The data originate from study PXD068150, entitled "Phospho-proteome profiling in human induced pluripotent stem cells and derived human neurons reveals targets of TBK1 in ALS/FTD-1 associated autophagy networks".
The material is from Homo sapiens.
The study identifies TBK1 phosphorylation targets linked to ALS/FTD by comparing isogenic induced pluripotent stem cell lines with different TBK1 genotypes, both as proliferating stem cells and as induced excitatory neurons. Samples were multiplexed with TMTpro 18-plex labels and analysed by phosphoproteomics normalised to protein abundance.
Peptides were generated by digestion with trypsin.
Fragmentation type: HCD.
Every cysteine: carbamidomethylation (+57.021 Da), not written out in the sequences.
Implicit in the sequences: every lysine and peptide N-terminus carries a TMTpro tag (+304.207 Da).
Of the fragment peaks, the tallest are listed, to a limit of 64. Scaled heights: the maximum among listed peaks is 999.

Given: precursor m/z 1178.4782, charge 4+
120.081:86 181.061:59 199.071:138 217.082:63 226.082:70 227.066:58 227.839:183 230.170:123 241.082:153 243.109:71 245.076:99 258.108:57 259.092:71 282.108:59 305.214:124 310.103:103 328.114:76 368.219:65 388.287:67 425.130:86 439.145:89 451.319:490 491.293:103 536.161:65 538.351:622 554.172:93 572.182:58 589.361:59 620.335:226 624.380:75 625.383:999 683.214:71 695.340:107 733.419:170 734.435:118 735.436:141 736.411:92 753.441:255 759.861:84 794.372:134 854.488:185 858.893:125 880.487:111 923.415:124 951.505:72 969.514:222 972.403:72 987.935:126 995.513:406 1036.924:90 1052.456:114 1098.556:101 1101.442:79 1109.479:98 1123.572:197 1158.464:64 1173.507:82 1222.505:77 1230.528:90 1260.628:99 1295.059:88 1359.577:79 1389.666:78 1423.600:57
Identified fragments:
y1 +K: 451.319
y2 +S: 538.351
y3 +S: 625.383
y4 +Q: 753.441
y5 +T: 854.488
y6 +D: 969.514
y7 +E: 1098.556
b1 +W: 491.293
b2 +E: 620.335
b3 +L: 733.419
b4 +F: 880.487
b5 +D: 995.513
b6 +Q: 1123.572
b7 +H: 1260.628
b8 +E: 1389.666
b8²⁺: 695.340
b9²⁺ +E: 759.861
b12²⁺ +S[Phospho]EE: 972.403
b13²⁺ +E: 1036.924
b14²⁺ +E: 1101.442
b15²⁺ +N: 1158.464
b16²⁺ +Q: 1222.505
y4-H2O: 735.436
y4-NH3: 736.411
y4-H2O²⁺: 368.219
y6-H2O: 951.505
b10-H3PO4²⁺: 794.372
b11-H3PO4²⁺: 858.893
b12-H3PO4²⁺: 923.415
b13-H3PO4²⁺: 987.935
b14-H3PO4²⁺: 1052.456
b15-H3PO4²⁺: 1109.479
b16-H3PO4²⁺: 1173.507
b17-H3PO4²⁺: 1230.528
b20-H3PO4²⁺: 1423.600
int(DT-H2O): 199.071
int(DT): 217.082
int(ED-H2O): 227.066
int(EE-H2O): 241.082
int(NQ): 243.109
int(ED): 245.076
int(QE): 258.108
int(EE): 259.092
Imm-F: 120.081
whole tag: 305.214
Potential peptides:
1. WELFDQHEES[Phospho]EEEENQNQEEES[Phospho]EDEEDTQSSK: 99%
Chemical formula: C175[13C]14H280N44[15N]4O88P2
Calculated mass: 4709.8737 Da
Matched intensity: 81%
Backbone bonds with an ion: 21 of 31
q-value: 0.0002
Protein's organism: Homo sapiens